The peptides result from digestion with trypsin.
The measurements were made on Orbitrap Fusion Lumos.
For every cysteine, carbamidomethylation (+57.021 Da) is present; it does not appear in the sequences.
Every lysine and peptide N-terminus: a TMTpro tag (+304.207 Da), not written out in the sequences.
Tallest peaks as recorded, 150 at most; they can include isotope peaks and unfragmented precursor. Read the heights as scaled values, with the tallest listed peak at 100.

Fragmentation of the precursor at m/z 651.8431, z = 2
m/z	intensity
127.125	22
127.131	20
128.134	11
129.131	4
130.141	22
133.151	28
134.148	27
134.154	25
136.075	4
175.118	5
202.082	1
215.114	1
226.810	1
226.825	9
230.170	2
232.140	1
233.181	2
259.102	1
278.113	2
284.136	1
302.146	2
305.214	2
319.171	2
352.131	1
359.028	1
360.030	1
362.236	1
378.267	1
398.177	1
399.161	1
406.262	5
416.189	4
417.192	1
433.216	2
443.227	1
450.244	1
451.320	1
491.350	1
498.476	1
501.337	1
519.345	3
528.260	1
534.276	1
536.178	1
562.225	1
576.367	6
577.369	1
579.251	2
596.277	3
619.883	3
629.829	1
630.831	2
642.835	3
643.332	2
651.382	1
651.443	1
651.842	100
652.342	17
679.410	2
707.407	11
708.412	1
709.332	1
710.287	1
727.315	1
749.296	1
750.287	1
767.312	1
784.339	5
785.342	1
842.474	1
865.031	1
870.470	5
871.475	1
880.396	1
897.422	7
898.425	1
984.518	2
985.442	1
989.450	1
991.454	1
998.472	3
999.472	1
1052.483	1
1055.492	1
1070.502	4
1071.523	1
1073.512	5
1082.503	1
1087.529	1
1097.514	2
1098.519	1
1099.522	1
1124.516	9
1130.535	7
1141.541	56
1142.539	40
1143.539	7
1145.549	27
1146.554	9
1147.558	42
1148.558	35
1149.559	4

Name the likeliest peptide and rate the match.
TLGMYNSGR [0.99]

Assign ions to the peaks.
175.118	y1
232.140	y2
319.171	y3
433.216	y4
596.277	y5
727.315	y6
784.339	y7
897.422	y8
406.262	b1
519.345	b2
576.367	b3
707.407	b4
870.470	b5
984.518	b6
215.114	y2-17
302.146	y3-17
416.189	y4-17
579.251	y5-17
710.287	y6-17
767.312	y7-17
880.396	y8-17
501.337	b2-18
378.267	a1
491.350	a2
679.410	a4
842.474	a5
642.835	precursor-18(2+)
651.842	precursor(2+)
259.102	internal NSG
352.131	internal GMY
136.075	imm. Y
305.214	cleaved tag
127.125	tag reporter
127.131	tag reporter
128.134	tag reporter
129.131	tag reporter
130.141	tag reporter
133.151	tag reporter
134.148	tag reporter
134.154	tag reporter
417.192	y4-17 13C
577.369	b3 13C
643.332	precursor-18(2+) 13C
652.342	precursor(2+) 13C
708.412	b4 13C
785.342	y7 13C
871.475	b5 13C
898.425	y8 13C